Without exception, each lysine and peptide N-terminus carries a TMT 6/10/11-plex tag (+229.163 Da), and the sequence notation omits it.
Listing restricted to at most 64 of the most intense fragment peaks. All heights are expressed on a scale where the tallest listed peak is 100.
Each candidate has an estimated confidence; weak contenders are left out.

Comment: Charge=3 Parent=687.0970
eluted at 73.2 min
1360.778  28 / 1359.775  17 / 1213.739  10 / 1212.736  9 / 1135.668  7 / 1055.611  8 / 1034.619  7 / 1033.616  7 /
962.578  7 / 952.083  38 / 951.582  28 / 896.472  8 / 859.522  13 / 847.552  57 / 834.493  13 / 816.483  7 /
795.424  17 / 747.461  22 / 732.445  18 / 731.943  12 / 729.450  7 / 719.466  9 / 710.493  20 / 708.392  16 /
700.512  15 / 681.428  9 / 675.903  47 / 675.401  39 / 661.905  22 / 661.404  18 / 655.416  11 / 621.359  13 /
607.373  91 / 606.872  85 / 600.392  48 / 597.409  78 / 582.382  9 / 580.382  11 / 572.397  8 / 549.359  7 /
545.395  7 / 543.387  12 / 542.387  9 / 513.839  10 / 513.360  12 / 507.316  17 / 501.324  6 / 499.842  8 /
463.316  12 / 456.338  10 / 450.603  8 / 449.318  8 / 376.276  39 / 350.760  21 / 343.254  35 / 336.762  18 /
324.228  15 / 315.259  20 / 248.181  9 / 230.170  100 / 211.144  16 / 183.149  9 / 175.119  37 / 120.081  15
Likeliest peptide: LKPQTADHLPLLVR (confidence 0.99)
Precursor error: -1.3 ppm
Matched intensity: 61%
Protein match: Probable glutamine--tRNA ligase (GlnRS, Q9Y105)
Location: 60-73
Observed mass: 2058.269 Da
Order taken from the database: P3-Q4, P10-V13
Peak identities:
1360.778  28 (y12 13C) / 1359.775  17 (y12) / 1213.739  10 (b7 13C) / 1212.736  9 (b7) / 1135.668  7 (n/a) / 1055.611  8 (n/a) / 1034.619  7 (y9 13C) / 1033.616  7 (y9) /
962.578  7 (y8) / 952.083  38 (n/a) / 951.582  28 (n/a) / 896.472  8 (n/a) / 859.522  13 (n/a) / 847.552  57 (y7) / 834.493  13 (n/a) / 816.483  7 (n/a) /
795.424  17 (n/a) / 747.461  22 (n/a) / 732.445  18 (b9(2+) 13C) / 731.943  12 (b9(2+)) / 729.450  7 (n/a) / 719.466  9 (n/a) / 710.493  20 (y6) / 708.392  16 (n/a) /
700.512  15 (b2) / 681.428  9 (precursor-NH3(3+)) / 675.903  47 (b8(2+) 13C) / 675.401  39 (b8(2+)) / 661.905  22 (n/a) / 661.404  18 (n/a) / 655.416  11 (n/a) / 621.359  13 (n/a) /
607.373  91 (b7(2+) 13C) / 606.872  85 (b7(2+)) / 600.392  48 (n/a) / 597.409  78 (y5) / 582.382  9 (n/a) / 580.382  11 (y5-NH3) / 572.397  8 (n/a) / 549.359  7 (b6(2+)) /
545.395  7 (n/a) / 543.387  12 (n/a) / 542.387  9 (n/a) / 513.839  10 (b5(2+)) / 513.360  12 (n/a) / 507.316  17 (n/a) / 501.324  6 (n/a) / 499.842  8 (n/a) /
463.316  12 (b4(2+)) / 456.338  10 (n/a) / 450.603  8 (n/a) / 449.318  8 (n/a) / 376.276  39 (n/a) / 350.760  21 (b2(2+)) / 343.254  35 (b1) / 336.762  18 (n/a) /
324.228  15 (internal LPL) / 315.259  20 (a1) / 248.181  9 (n/a) / 230.170  100 (whole tag) / 211.144  16 (n/a) / 183.149  9 (n/a) / 175.119  37 (y1) / 120.081  15 (n/a)
Probably mixed in: ILGSFSQNSTSSNMK (3+), giving 376.276 y1, 456.338 b2, 507.316 y2, 513.360 b3, 600.392 b4, 621.359 y3, 708.392 y4, 747.461 b5, 795.424 y5, 834.493 b6, 896.472 y6

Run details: The biological material was derived from Drosophila melanogaster. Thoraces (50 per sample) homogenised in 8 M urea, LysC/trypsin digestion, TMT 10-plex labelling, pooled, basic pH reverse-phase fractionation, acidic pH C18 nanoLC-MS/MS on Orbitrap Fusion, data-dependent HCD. Sample details: run type: fraction series; strain: w1118; material: thorax (skeletal muscle), male; mixed conditions: age 1 week and 8 weeks; fraction: 12. The digesting enzyme was trypsin. Mass spectrometer: Orbitrap Fusion. Fragmentation method: HCD.